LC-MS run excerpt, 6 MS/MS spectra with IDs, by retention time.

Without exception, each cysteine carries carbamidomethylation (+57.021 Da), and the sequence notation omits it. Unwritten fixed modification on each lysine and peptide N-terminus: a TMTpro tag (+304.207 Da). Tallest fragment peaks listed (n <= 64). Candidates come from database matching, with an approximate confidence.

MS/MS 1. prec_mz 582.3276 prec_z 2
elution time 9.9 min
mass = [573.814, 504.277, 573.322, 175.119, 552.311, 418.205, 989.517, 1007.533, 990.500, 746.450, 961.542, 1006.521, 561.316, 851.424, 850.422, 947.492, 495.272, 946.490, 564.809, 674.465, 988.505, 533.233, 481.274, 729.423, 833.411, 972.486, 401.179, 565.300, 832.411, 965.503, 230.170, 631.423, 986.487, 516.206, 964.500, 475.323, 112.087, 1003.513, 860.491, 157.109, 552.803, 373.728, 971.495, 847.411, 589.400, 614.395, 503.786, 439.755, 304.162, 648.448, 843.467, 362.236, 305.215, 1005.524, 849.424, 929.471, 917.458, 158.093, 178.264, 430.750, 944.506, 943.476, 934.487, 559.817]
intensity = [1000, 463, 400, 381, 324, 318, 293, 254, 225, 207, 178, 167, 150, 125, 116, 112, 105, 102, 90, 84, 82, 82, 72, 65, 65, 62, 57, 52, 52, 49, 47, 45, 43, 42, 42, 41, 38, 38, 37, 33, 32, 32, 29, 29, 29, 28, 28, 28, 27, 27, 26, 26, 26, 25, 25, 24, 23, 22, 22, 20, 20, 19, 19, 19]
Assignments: {"immonium R-NH3": 112.087, "y1-H2O": 157.109, "y1-NH3": 158.093, "y1": 175.119, "y2": 304.162, "tag ion": 305.215, "b1": 362.236, "b4^2": 373.728, "y3-NH3": 401.179, "y3": 418.205, "b5^2": 430.750, "b2": 475.323, "b6^2": 495.272, "y4-NH3": 516.206, "y4": 533.233, "precursor-H2O^2": 573.322, "precursor-NH3^2": 573.814, "b3-NH3": 614.395, "b3": 631.423, "b4-NH3": 729.423, "b4": 746.450, "b5-NH3": 843.467, "b5": 860.491}
Assignment: GIRDNER
Probability correct: 99%
Other possibilities: none in contention
Mods: only the fixed ones | Chemical formula: C41[13C]7H83N15[15N]2O16 | Order not shown by the fragments: none

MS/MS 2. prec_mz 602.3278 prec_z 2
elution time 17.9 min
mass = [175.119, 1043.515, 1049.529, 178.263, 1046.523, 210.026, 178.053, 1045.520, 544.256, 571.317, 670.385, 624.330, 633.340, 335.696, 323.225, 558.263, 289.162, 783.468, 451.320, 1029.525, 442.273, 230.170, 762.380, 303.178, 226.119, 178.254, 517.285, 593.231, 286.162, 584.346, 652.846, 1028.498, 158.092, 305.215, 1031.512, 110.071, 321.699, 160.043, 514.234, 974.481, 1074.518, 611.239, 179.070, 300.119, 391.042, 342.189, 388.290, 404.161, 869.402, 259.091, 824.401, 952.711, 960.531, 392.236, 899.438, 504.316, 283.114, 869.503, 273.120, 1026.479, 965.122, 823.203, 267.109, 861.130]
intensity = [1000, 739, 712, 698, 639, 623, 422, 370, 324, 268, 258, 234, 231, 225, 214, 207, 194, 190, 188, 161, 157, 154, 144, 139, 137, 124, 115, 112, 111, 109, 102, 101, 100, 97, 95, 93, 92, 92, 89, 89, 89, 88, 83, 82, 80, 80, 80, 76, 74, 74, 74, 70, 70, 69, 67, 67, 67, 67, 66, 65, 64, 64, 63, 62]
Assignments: {"immonium H": 110.071, "y1-NH3": 158.092, "y1": 175.119, "y2-NH3": 273.120, "tag ion": 305.215, "b4^2": 392.236, "y3-NH3": 404.161, "b1": 442.273, "b2": 571.317, "y5": 633.340, "b3": 670.385, "y6": 762.380, "b4": 783.468, "b6": 1029.525}
Assignment: HEVIMDR
Probability correct: 95%
Other possibilities: none in contention
Mods: only the fixed ones | Chemical formula: C45[13C]7H87N13[15N]2O15S | Protein match: E3 ubiquitin-protein ligase TRIM63 (Trim63, Q38HM4) | Protein positions: 80-86 | Order not shown by the fragments: M5-D6

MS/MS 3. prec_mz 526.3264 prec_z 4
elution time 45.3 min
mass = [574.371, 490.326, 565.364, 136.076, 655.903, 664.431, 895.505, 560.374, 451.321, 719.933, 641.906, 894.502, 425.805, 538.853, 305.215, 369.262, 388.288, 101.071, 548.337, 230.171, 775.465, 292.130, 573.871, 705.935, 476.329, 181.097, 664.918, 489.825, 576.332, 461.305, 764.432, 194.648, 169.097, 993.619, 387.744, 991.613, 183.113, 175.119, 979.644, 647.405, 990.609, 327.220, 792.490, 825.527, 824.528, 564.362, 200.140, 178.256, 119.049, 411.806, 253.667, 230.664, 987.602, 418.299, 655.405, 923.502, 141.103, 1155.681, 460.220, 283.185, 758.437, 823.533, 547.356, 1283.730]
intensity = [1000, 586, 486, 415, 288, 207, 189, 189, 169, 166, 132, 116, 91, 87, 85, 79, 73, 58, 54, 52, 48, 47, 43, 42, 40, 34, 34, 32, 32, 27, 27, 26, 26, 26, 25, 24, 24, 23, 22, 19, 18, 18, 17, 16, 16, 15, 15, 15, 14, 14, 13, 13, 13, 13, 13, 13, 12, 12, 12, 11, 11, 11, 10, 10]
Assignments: {"immonium Q": 101.071, "immonium Y": 136.076, "internal-PA-CO": 141.103, "internal-PA": 169.097, "y2^2": 283.185, "internal-YQ": 292.130, "tag ion": 305.215, "b1^2": 369.262, "b2^2": 425.805, "y1": 451.321, "internal-PAYQ": 460.220, "b3^2": 490.326, "b4^2": 538.853, "y2-H2O": 547.356, "y2-NH3": 548.337, "y2": 565.364, "b5^2": 574.371, "y3-NH3": 647.405, "b6^2": 655.903, "y3": 664.431, "b7^2": 719.933, "y4-NH3": 775.465, "y4": 792.490, "b3": 979.644}
Assignment: KLEPAYQVNK
Probability correct: 99%
Other possibilities: none in contention
Mods: only the fixed ones | Chemical formula: C78[13C]21H163N17[15N]6O25 | Protein match: Myosin-binding protein C, cardiac-type (Mybpc3, O70468) | Protein positions: 364-373 | Order not shown by the fragments: none

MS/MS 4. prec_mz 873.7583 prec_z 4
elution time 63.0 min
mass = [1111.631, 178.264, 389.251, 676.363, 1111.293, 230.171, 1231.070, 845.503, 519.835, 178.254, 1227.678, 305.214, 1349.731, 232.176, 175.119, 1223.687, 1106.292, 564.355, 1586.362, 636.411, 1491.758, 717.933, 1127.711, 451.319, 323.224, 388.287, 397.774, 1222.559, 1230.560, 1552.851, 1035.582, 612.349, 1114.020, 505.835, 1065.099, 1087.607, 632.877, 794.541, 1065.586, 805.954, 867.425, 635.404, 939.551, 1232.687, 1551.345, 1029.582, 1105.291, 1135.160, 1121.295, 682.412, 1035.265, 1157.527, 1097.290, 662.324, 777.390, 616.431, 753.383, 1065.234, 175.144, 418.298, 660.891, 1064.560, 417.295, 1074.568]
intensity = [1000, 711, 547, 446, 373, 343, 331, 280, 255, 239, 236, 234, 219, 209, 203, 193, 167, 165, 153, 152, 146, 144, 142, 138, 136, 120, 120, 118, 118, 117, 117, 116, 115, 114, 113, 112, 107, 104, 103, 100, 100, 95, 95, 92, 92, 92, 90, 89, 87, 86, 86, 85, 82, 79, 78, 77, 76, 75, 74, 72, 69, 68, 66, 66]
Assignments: {"y1": 175.119, "tag ion": 305.214, "y3": 389.251, "b2^2": 397.774, "b4^2": 519.835, "y8^2": 612.349, "b6^2": 632.877, "y6": 676.363, "b7^2": 682.412, "b8^2": 717.933, "b2": 794.541, "b14^3": 939.551, "y12^2": 1029.582, "b17^3": 1035.265, "y13^2": 1065.099, "b12^2": 1135.160, "y8": 1223.687, "y16^2": 1227.678, "y18^2": 1349.731}
Assignment: GKPFPEVAWTKDKDATDLTR
Probability correct: 90%
Other possibilities: none in contention
Mods: only the fixed ones | Chemical formula: C134[13C]28H259N31[15N]8O44 | Protein match: Titin (Ttn, A2ASS6) | Protein positions: 20016-20035 | Order not shown by the fragments: G1-K2, P3-F4, P5-E6, W9-D12, K13-D14, A15-D17, L18-T19

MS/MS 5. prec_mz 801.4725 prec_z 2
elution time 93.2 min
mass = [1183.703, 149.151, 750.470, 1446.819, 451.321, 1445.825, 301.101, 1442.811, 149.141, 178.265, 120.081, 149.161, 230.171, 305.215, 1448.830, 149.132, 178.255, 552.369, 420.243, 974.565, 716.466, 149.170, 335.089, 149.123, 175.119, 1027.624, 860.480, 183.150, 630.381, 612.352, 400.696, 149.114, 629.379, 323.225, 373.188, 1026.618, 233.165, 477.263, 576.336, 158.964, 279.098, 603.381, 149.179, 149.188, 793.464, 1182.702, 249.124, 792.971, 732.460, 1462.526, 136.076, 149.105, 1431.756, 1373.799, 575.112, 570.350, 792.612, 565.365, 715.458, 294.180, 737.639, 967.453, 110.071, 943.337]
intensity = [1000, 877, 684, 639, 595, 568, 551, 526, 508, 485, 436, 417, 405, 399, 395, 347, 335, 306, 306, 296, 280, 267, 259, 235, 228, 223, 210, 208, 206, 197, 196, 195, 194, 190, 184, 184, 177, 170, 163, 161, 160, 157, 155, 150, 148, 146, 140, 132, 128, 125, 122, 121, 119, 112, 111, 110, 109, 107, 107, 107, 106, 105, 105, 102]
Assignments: {"immonium F": 120.081, "y1": 175.119, "tag ion": 305.215, "b1": 420.243, "b2": 477.263, "b3": 576.336, "y5-NH3": 612.352, "y5": 629.379, "precursor-NH3^2": 792.971, "b6": 860.480, "y9": 1026.618, "y9 iso1": 1027.624, "y11": 1182.702}
Assignment: DGVGLNLPPLFR
Probability correct: 90%
Other possibilities: none in contention
Mods: only the fixed ones | Chemical formula: C68[13C]7H121N17[15N]2O19 | Order not shown by the fragments: G4-N6, P8-F11

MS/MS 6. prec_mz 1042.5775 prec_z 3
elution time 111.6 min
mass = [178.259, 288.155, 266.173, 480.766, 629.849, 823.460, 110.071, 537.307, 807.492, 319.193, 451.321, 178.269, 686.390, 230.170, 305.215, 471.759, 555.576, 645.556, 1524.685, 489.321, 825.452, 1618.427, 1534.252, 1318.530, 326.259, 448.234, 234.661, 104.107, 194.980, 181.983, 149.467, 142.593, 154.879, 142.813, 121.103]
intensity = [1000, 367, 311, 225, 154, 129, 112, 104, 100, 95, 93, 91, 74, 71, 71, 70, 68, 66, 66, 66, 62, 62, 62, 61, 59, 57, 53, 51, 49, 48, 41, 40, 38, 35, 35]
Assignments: {"immonium H": 110.071, "tag ion": 305.215, "y1": 451.321, "b6-H2O^2": 471.759, "b6^2": 480.766, "b7^2": 537.307, "b9^2": 629.849, "b10^2": 686.390, "y4": 807.492, "b5": 823.460}
Assignment: NFVASHIANILNSEELYVQDLK
Probability correct: 90%
Other possibilities: none in contention
Mods: only the fixed ones | Chemical formula: C129[13C]14H227N31[15N]4O42 | Protein match: Apolipoprotein B-100 (Apob, E9Q414) | Protein positions: 591-612 | Order not shown by the fragments: N1-S5, A8-N9, L11-V18, Q19-L21

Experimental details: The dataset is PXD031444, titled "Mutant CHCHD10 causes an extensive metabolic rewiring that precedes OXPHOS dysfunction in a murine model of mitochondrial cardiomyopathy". The sample under study is from Mus musculus. Sample details: material: heart. Digestion protease: trypsin. Instrument = Orbitrap Fusion Lumos; fragmentation = HCD.